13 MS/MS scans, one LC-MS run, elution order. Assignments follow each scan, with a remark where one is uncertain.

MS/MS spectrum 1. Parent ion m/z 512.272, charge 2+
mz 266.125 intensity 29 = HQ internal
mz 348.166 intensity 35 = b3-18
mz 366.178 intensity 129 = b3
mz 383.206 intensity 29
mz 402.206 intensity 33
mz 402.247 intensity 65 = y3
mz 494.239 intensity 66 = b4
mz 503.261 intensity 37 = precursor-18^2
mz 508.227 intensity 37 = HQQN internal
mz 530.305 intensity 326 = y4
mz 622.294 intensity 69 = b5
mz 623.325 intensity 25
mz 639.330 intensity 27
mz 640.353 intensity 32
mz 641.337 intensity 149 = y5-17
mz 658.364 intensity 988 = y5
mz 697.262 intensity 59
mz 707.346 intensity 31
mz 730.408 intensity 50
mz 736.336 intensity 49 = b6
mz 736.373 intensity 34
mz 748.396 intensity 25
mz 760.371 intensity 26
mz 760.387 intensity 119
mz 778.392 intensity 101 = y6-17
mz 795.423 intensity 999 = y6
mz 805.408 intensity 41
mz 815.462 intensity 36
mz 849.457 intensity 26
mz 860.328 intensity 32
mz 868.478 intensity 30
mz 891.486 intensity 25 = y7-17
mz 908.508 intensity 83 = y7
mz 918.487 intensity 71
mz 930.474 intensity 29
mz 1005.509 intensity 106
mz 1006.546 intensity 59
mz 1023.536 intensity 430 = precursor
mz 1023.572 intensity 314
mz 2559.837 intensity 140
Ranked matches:
1) DIHQQNIR	0.75
2) another sequence or form	0.25

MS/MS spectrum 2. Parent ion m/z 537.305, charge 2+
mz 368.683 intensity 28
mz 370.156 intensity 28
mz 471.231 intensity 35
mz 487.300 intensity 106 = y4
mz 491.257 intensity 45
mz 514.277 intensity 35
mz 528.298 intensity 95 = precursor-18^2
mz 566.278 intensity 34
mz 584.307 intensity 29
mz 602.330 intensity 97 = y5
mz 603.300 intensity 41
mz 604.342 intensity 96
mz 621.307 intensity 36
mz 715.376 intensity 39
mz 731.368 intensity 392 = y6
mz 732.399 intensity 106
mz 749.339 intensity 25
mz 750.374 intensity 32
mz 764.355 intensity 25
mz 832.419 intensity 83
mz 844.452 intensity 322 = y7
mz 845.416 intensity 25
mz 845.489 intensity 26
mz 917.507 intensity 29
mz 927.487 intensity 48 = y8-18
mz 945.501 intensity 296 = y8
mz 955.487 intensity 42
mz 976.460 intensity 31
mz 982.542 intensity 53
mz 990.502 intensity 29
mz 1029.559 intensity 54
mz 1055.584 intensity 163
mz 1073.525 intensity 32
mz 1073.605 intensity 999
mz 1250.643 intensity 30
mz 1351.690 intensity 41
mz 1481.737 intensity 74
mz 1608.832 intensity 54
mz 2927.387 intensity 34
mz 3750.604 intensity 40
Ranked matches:
1) KTIEDIQAR	0.95
Intensity explained: 35%

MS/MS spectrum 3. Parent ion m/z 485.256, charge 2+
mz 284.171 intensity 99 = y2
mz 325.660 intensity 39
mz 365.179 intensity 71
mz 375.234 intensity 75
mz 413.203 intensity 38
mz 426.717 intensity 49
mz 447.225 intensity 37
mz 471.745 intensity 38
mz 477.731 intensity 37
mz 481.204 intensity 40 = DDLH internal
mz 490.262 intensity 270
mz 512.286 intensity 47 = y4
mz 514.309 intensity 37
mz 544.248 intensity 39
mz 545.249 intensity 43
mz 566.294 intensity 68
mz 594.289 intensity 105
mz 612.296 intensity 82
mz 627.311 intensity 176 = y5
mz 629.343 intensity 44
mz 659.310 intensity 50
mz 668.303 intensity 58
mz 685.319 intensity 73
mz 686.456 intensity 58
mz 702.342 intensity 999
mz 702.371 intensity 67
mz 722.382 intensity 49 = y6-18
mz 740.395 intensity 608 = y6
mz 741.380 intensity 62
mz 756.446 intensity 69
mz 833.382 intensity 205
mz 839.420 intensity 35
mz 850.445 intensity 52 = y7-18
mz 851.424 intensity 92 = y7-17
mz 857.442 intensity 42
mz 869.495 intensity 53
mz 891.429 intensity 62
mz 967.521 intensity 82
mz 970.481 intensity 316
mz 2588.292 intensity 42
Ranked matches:
1) TQLDDLHK	0.95
Intensity explained: 26%
Protein: HMG box domain-containing protein (EDS130_LOCUS9920, A0A813ZR42)
Position in protein: 228-235

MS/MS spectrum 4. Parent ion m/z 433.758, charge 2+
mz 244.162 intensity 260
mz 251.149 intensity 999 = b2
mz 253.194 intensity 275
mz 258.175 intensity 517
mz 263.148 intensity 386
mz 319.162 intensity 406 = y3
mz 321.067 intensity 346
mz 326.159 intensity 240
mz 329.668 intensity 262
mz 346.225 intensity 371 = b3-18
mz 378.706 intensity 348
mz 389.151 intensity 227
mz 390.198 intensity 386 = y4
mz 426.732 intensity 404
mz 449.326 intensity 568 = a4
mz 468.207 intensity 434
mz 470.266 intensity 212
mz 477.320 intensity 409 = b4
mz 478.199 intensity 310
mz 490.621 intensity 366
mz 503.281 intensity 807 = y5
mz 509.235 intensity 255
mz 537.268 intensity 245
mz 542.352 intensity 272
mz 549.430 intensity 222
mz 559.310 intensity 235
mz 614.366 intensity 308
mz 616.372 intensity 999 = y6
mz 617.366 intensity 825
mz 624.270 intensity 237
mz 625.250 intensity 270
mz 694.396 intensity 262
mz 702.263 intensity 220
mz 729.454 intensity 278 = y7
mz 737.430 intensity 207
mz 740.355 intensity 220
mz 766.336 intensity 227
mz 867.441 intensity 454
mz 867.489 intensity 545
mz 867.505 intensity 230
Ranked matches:
1) HLIIADGK	0.80
2) another sequence or form	0.20

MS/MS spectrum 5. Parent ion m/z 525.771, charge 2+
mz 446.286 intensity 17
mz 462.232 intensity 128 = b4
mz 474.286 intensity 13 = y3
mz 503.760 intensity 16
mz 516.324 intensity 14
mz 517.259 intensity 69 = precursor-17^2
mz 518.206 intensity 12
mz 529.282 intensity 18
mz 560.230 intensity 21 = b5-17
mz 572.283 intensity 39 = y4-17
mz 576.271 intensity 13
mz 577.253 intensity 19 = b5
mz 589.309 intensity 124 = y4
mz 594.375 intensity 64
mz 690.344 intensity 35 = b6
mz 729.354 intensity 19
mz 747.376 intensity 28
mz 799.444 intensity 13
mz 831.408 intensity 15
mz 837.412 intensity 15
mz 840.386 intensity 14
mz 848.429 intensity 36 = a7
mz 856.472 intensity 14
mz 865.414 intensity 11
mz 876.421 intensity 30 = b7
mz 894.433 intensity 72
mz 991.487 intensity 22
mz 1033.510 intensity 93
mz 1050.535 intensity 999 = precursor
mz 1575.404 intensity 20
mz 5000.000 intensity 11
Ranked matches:
1) NSFLDLWR	0.85
2) another sequence or form	0.15
Intensity explained: 75%

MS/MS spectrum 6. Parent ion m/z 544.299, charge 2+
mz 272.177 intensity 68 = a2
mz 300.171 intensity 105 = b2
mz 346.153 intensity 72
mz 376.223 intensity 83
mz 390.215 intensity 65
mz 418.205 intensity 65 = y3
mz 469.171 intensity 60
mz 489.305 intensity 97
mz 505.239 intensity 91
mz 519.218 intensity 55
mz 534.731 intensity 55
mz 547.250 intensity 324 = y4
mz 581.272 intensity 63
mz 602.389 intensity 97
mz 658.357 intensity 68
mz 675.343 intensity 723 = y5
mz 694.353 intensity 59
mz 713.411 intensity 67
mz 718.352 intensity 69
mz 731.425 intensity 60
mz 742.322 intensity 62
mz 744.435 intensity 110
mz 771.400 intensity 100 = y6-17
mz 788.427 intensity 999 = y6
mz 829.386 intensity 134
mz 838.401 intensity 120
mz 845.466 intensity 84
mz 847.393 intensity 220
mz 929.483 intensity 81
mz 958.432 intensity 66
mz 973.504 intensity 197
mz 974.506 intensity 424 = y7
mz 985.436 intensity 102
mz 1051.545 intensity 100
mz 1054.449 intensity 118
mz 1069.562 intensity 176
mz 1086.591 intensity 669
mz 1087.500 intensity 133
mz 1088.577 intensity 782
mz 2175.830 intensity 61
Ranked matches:
1) IWIKEQDR	0.95
Intensity explained: 40%

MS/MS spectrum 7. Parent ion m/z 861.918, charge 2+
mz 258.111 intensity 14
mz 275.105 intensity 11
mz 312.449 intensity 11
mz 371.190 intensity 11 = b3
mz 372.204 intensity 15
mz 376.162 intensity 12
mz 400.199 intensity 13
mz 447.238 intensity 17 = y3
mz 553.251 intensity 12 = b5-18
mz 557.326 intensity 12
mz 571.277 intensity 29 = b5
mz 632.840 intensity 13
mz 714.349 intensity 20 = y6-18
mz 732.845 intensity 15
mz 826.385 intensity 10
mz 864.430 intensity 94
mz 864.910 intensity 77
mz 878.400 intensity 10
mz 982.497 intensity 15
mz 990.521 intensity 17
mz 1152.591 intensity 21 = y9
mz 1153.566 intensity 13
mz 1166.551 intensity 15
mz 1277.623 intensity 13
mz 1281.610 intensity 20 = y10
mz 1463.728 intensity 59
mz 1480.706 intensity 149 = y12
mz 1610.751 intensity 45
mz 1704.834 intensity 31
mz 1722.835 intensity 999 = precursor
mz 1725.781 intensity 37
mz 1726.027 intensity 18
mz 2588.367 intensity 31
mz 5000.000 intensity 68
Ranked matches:
1) LEQAEYEKEGVNWK	0.85
2) another sequence or form	0.15
Intensity explained: 66%

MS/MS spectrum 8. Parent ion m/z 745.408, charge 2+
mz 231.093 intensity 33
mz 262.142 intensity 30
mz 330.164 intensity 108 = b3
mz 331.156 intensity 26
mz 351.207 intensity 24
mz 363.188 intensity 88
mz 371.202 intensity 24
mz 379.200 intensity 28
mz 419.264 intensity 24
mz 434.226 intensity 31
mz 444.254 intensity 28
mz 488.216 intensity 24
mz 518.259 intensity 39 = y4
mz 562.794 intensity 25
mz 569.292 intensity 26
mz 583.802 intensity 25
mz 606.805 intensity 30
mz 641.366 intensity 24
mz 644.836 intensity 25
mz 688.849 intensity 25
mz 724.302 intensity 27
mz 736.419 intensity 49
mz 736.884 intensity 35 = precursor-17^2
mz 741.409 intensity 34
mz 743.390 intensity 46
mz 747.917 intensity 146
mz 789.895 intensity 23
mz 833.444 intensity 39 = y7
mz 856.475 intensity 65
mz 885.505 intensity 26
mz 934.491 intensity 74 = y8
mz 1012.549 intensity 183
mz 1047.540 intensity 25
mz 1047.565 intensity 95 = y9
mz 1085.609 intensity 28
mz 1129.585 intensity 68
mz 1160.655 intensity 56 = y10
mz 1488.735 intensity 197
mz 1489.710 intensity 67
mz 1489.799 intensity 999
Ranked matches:
1) TEVILTTTINQEK	0.90
Intensity explained: 15%

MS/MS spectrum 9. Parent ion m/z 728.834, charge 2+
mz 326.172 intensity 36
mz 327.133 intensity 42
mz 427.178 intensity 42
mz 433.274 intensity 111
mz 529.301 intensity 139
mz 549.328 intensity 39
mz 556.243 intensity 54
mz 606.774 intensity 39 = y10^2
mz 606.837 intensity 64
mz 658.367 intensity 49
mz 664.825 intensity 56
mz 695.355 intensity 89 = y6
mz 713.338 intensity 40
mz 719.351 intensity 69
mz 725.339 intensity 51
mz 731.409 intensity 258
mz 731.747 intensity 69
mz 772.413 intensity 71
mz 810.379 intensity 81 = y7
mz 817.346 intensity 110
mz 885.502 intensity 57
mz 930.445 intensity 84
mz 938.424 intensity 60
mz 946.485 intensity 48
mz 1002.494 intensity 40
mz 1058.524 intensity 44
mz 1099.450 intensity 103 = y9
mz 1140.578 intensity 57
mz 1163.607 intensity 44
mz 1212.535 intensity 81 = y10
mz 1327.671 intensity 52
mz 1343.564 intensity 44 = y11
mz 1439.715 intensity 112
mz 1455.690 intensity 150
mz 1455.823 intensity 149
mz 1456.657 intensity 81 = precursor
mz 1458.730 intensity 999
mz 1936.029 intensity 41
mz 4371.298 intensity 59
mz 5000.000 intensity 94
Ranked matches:
1) IMLC[Carbamidomethyl]EDFNSATR	0.90
Intensity explained: 13%

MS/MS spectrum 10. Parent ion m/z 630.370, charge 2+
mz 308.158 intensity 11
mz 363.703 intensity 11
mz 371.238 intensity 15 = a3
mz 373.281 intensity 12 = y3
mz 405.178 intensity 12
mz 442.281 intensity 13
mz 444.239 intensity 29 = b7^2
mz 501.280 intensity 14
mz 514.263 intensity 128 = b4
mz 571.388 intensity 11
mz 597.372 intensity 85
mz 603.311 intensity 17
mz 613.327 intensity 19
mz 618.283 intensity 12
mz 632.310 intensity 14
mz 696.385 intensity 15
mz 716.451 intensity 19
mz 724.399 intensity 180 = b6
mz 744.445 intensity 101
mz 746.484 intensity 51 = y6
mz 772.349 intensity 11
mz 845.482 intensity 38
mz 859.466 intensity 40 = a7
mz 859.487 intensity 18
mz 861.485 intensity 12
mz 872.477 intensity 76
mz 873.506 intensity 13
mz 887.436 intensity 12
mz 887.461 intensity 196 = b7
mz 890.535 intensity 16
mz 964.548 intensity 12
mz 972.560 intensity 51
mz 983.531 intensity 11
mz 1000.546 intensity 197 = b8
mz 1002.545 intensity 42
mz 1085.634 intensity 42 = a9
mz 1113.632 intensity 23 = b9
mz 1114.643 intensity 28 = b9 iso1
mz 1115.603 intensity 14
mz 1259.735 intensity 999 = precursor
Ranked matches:
1) IREDPLYLIK	0.75
2) another sequence or form	0.25

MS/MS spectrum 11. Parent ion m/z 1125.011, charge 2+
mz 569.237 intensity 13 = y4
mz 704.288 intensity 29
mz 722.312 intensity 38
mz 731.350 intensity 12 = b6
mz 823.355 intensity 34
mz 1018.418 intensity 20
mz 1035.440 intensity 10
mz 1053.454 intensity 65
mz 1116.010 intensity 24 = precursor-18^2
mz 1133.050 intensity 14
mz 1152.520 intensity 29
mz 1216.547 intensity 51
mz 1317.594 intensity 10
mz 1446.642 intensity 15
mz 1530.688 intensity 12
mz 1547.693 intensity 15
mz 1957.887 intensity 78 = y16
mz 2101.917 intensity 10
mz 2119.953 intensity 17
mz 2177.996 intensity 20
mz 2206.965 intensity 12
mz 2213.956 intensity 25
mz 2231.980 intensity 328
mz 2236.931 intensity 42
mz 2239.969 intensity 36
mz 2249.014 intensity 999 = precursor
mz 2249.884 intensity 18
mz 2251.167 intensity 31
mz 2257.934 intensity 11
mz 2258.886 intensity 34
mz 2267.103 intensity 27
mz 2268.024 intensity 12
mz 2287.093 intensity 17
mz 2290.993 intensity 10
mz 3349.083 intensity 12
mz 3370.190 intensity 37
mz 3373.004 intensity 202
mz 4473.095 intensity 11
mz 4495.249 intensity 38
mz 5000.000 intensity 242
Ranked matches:
1) QYPWGVVQVENENHC[Carbamidomethyl]DFK	0.60
2) another sequence or form	0.40

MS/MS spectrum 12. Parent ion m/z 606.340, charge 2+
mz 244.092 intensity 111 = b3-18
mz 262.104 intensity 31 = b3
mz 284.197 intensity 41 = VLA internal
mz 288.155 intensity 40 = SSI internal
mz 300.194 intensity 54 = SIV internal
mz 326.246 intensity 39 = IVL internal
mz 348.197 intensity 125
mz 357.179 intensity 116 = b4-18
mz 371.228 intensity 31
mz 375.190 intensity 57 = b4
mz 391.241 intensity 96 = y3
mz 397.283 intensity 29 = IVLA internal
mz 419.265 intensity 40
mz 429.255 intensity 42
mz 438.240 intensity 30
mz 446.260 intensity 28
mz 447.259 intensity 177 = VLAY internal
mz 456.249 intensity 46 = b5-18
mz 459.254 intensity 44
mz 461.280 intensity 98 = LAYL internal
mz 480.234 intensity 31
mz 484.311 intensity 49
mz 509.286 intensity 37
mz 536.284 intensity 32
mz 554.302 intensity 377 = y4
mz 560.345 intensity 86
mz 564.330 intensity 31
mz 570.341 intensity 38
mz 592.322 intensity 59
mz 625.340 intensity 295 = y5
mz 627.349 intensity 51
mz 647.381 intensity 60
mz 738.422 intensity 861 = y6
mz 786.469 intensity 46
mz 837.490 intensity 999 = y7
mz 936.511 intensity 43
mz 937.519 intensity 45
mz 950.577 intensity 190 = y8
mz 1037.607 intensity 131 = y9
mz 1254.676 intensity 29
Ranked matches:
1) SSSIVLAYLMK	0.99
Intensity explained: 79%

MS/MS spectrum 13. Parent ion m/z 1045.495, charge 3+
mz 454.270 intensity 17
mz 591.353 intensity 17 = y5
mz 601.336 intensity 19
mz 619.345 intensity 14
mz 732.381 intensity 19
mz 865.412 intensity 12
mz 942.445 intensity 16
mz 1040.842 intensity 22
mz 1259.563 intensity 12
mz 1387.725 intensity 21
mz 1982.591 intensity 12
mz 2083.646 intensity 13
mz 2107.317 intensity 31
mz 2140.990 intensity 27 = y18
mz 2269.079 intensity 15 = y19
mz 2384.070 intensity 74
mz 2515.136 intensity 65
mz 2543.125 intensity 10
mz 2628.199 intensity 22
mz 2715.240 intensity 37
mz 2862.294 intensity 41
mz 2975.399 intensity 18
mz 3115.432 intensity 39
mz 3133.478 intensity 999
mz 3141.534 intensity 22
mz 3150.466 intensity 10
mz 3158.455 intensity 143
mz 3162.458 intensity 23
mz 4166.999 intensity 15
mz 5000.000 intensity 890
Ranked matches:
1) TGLFSVM[Oxidation]NQQQDSDEHSLEMHLPYIAK	0.50
2) TGLFSVMNQQQDSDEHSLEM[Oxidation]HLPYIAK	0.05
3) another sequence or form	0.45
The doubt is over which residue is modified.

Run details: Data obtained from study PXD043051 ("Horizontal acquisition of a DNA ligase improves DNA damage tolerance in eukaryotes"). The sample was sourced from Adineta vaga. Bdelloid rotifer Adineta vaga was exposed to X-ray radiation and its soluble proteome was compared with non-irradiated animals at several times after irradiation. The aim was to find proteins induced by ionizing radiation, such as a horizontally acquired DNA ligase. Sample conditions: material: whole animal soluble protein extract. Peptides were generated by digestion with trypsin. Run on timsTOF Pro.